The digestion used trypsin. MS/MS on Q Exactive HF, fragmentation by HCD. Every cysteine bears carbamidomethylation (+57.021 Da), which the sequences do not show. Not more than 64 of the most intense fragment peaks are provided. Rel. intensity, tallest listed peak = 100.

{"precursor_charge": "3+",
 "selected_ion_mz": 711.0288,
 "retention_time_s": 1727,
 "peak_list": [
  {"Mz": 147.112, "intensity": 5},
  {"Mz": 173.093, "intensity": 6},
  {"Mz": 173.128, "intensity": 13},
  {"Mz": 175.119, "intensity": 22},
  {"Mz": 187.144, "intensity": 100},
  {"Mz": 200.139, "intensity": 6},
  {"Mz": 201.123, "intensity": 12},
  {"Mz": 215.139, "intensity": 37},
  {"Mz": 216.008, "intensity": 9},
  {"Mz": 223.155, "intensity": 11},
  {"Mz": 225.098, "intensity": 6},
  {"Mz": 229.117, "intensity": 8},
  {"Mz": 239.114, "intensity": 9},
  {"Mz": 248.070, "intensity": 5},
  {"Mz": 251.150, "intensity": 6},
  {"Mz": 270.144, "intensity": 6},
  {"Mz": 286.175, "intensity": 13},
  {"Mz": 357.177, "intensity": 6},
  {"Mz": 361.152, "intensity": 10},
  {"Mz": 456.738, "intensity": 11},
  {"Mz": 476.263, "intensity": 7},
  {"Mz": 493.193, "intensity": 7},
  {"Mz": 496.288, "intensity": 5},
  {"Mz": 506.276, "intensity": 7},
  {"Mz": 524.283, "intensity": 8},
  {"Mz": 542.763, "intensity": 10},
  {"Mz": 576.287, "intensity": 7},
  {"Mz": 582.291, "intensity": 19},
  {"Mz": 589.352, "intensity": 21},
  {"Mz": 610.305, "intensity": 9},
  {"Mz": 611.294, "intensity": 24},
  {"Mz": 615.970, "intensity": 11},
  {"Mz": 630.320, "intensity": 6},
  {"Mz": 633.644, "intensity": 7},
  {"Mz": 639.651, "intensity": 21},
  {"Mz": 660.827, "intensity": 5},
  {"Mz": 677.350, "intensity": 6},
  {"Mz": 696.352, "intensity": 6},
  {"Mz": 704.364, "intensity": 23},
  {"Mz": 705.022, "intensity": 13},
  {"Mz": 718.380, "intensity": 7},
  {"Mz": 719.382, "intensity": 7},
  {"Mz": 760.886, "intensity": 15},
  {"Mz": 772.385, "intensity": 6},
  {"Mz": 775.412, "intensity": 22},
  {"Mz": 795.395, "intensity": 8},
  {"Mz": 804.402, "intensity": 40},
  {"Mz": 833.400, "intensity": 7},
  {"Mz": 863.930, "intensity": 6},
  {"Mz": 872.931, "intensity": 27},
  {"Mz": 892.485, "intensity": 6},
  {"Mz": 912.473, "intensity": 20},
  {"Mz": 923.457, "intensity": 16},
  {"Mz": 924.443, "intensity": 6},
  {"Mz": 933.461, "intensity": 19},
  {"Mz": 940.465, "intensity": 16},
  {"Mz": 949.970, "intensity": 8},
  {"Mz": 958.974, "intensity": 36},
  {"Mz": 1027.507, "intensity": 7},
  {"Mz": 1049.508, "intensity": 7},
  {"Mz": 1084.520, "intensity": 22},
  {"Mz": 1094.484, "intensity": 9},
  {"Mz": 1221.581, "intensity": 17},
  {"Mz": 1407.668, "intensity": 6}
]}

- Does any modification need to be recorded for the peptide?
  No.

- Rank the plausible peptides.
  #1 TIATHSLSVHGDHADIMAVR 99%

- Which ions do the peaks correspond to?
  173.09 AT internal | 173.13 SL-CO internal | 175.12 y1 | 187.14 a2 | 201.12 SL internal | 215.14 b2 | 225.10 HS internal | 229.12 DI internal | 239.11 TH internal | 286.18 b3 | 456.74 y8^2+ | 476.26 y4 | 496.29 a5 | 506.28 b5-H2O | 524.28 b5 | 542.76 y10^2+ | 589.35 y5 | 610.31 b12^2+ | 611.29 y11^2+ | 615.97 y17^3+ | 639.65 y18^3+ | 660.83 y12^2+ | 677.35 y19^3+ | 705.02 parent-H2O^3+ | 760.89 y14^2+ | 775.41 y7 | 795.40 y15-H2O^2+ | 804.40 y15^2+ | 863.93 y16-H2O^2+ | 872.93 y16^2+ | 892.49 b9-H2O | 912.47 y8 | 923.46 y17^2+ | 949.97 y18-H2O^2+ | 958.97 y18^2+ | 1027.51 y9 | 1084.52 y10 | 1221.58 y11 | 1407.67 y13